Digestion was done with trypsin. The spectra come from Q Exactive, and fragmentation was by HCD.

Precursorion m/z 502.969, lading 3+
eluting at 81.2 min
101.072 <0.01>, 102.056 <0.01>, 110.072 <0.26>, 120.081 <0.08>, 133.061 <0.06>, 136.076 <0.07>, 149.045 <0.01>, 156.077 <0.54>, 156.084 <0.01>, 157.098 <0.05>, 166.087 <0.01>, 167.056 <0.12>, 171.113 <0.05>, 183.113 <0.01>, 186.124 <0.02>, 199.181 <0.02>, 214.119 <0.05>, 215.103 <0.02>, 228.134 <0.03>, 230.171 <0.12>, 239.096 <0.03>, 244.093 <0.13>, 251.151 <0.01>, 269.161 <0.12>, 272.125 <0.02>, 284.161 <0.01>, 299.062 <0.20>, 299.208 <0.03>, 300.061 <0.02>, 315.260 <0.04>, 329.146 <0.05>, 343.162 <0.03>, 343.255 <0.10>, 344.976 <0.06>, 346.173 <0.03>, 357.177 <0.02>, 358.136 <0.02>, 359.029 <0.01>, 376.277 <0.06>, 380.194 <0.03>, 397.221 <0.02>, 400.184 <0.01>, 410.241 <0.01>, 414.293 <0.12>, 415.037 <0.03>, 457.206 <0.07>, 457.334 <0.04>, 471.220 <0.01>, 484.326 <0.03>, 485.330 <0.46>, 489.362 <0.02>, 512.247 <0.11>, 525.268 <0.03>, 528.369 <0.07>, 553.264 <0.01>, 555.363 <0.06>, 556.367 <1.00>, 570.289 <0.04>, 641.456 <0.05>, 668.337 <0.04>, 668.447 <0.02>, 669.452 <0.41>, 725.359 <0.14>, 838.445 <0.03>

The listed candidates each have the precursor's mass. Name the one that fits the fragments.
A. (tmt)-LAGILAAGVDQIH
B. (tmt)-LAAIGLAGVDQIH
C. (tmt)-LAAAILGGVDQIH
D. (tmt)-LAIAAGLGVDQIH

C fits best. Matched b and y ion counts: 7 for A, 8 for B, 12 for C and 9 for D.

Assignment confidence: 0.99
Peak identities: {"Q immonium": 101.072, "H immonium": 110.072, "y(1)": 156.077, "GV internal": 157.098, "LG internal": 171.113, "AAA internal": 214.119, "VD internal": 215.103, "LGG internal": 228.134, "intact tag": 230.171, "DQ internal": 244.093, "y(2)-H2O": 251.151, "y(2)": 269.161, "GVD internal": 272.125, "a(1)": 315.260, "GGVD internal": 329.146, "VDQ internal": 343.162, "b(1)": 343.255, "DQI internal": 357.177, "y(3)-NH3": 380.194, "y(3)": 397.221, "GVDQ internal": 400.184, "b(2)": 414.293, "a(3)": 457.334, "b(3)": 485.330, "y(4)": 512.247, "a(4)": 528.369, "b(4)": 556.367, "a(5)": 641.456, "y(6)": 668.337, "b(5)": 669.452, "y(7)": 725.359, "y(8)": 838.445}